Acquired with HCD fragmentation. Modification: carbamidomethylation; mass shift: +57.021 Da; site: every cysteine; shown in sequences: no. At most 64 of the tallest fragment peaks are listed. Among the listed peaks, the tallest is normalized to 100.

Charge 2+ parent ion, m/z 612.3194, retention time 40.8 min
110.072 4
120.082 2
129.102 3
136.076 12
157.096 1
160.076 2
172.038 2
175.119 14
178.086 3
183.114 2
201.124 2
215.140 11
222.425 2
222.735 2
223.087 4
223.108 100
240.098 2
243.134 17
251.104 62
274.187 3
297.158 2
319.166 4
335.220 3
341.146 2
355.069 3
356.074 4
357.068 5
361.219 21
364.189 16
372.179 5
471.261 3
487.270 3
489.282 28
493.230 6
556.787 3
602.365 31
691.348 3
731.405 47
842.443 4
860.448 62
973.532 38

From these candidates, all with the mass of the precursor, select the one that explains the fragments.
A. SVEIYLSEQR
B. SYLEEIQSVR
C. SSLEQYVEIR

SYLEEIQSVR, choice B. Totals of matched b and y ions: 1 for A, 12 for B and 1 for C.

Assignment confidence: firm, 99%
Matched peaks:
* 223.108 = a2
* 860.448 = y7
* 251.104 = b2
* 731.405 = y6
* 973.532 = y8
* 602.365 = y5
* 489.282 = y4
* 361.219 = y3
* 243.134 = internal LE
* 364.189 = b3
* 175.119 = y1
* 136.076 = imm. Y
* 215.140 = internal LE-CO
* 493.230 = b4
* 372.179 = internal LEE
* 842.443 = y7-H2O
* 487.270 = y8++
* 274.187 = y2